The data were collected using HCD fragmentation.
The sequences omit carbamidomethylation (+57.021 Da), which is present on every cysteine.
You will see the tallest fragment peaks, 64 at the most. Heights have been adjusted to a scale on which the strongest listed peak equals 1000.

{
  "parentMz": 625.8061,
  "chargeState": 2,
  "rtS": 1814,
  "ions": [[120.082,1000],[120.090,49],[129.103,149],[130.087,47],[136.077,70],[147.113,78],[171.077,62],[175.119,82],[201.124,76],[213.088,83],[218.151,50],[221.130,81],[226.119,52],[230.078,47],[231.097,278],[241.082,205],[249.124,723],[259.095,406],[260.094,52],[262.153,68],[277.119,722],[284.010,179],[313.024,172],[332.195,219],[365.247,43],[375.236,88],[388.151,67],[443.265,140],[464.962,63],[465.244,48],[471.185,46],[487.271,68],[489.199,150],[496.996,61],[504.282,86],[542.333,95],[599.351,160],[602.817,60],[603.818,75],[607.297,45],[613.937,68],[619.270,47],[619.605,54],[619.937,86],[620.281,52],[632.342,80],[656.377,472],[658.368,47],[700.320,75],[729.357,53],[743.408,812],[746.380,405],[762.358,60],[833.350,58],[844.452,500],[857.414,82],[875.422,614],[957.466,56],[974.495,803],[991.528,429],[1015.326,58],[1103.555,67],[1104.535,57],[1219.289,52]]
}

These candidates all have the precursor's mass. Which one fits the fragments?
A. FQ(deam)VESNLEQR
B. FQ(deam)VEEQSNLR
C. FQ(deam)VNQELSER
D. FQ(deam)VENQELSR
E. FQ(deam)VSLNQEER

It is D, FQ(deam)VENQELSR.

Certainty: 0.99
Interpreted peaks: 120.082 F immonium, 175.119 y1, 201.124 internal-LS, 249.124 a2, 260.094 b2-NH3, 262.153 y2, 277.119 b2, 375.236 y3, 504.282 y4, 619.270 b5, 632.342 y5, 729.357 y6-NH3, 746.380 y6, 857.414 y7-H2O, 875.422 y7, 957.466 y8-NH3, 974.495 y8